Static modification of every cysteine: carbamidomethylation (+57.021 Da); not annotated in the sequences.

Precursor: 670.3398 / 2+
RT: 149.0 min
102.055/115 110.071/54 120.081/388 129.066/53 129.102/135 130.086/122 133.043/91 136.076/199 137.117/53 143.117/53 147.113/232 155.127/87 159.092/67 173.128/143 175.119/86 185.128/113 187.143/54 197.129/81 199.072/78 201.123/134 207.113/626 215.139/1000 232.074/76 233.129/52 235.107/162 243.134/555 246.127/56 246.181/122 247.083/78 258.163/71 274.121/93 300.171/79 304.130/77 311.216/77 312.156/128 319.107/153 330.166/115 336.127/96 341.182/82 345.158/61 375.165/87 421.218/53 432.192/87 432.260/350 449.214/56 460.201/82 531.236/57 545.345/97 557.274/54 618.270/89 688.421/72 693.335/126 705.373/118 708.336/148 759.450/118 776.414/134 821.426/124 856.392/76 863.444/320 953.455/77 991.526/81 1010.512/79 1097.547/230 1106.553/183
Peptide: LESFSACIWVK
Match probability: 99%
PTMs: only the fixed ones
Elemental formula: C62H94N14O17S
Calculated monoisotopic mass: 1338.6642 Da
Error: +0.6 ppm
Explained intensity: 66%
Cleavages seen: 9 of 10
Source protein: Pentraxin-related protein PTX3 (PTX3, P26022)
Position in protein: 204-214
Organism: Homo sapiens
Order not shown by the fragments: L1-E2
Explained peaks: 102.055 imm. E | 120.081 imm. F | 129.102 y(1)-H2O | 130.086 y(1)-NH3 | 133.043 imm. C(cam) | 147.113 y(1) | 159.092 imm. W | 207.113 internal SF-CO | 215.139 a(2) | 232.074 internal AC | 235.107 internal SF | 243.134 b(2) | 246.127 internal CI-CO | 246.181 y(2) | 274.121 internal CI | 300.171 internal IW | 312.156 b(3)-H2O | 319.107 internal SAC | 330.166 b(3) | 345.158 internal ACI | 432.192 internal SACI | 432.260 y(3) | 460.201 internal CIW | 531.236 internal ACIW | 545.345 y(4) | 705.373 y(5) | 776.414 y(6) | 863.444 y(7) | 1010.512 y(8) | 1097.547 y(9)

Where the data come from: organism=Homo sapiens. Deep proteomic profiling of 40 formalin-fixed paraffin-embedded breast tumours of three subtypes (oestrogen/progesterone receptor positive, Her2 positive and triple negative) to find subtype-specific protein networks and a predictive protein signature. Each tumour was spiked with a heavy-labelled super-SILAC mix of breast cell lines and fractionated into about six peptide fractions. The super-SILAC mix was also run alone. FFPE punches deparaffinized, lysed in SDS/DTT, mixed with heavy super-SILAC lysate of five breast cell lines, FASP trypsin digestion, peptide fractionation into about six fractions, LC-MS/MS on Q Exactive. Conditions of this sample: material: breast tumour tissue (FFPE) spiked with super-SILAC mix. Proteins were cut into peptides with trypsin. Fragmentation mode: HCD.